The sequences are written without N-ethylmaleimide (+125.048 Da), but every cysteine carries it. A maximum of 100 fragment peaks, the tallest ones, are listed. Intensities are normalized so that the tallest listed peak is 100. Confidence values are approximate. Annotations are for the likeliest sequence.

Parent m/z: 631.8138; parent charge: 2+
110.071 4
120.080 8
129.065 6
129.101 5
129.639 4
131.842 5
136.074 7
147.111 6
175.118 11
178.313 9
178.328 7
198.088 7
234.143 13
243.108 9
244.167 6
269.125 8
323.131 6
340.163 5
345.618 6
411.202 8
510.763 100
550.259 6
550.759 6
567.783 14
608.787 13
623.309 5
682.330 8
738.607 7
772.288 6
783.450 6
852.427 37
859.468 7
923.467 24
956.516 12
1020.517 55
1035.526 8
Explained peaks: 129.065 b2; 129.101 y1-H2O; 147.111 y1; 234.143 y2; 243.108 b3; 323.131 b4-NH3; 340.163 b4; 411.202 b5; 510.763 y10(2+); 567.783 y11(2+); 682.330 y6; 852.427 y8; 859.468 y9-CH4SO; 923.467 y9; 956.516 y10-CH4SO; 1020.517 y10
Call: GANPAGLM[+15.9949]AMVSK
Reliability: 0.55
Other candidates: GANPAGLMAM[+15.9949]VSK (0.40)
The peaks do not settle the modification site.
Neutral mass: 1261.613 Da

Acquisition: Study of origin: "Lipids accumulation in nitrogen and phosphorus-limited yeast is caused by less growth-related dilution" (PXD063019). The study's record names Yarrowia lipolytica and Rhodotorula toruloides. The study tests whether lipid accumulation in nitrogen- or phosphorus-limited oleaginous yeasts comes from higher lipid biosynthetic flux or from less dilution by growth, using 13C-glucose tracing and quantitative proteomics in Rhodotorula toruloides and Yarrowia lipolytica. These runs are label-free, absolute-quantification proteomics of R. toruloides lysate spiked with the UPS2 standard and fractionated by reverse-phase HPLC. Experimental condition: strain: IFO0880; material: cells; method: label-free data-dependent acquisition, Orbitrap Fusion Lumos. The proteins were cleaved with trypsin. The data were collected using HCD fragmentation.